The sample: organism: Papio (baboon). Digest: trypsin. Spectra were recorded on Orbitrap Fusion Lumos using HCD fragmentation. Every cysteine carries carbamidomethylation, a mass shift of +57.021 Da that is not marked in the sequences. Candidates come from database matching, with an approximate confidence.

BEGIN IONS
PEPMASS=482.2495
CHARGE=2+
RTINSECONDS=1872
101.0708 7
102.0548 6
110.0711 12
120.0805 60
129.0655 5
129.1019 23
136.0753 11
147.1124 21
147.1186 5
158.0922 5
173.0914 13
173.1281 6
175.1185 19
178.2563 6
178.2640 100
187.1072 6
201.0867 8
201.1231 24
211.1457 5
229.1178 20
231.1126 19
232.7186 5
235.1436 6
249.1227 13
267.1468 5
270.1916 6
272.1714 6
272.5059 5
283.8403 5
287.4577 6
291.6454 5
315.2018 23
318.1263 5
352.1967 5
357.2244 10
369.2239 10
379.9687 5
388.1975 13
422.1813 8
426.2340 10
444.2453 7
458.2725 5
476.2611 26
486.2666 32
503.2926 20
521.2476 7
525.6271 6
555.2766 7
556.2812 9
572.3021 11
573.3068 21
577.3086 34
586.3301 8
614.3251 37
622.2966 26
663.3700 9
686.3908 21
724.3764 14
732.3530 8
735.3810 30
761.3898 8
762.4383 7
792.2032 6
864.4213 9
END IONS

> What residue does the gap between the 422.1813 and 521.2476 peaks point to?
A residue mass of 99.0684, that of valine (V), matches the observed gap of 99.0663.

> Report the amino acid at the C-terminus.
R, arginine.

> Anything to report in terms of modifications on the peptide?
No, nothing to report.

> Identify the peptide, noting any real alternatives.
1. VEITVSCR, secure

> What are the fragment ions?
175.1185 is y1+; 422.1813 is y3+; 521.2476 is y4+; 622.2966 is y5+; 735.3810 is y6+; 864.4213 is y7+; 229.1178 is b2+; 158.0922 is y1-NH3+; 318.1263 is y2-NH3+; 201.1231 is a2+; 102.0548 is imm E

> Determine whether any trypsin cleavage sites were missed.
It has none.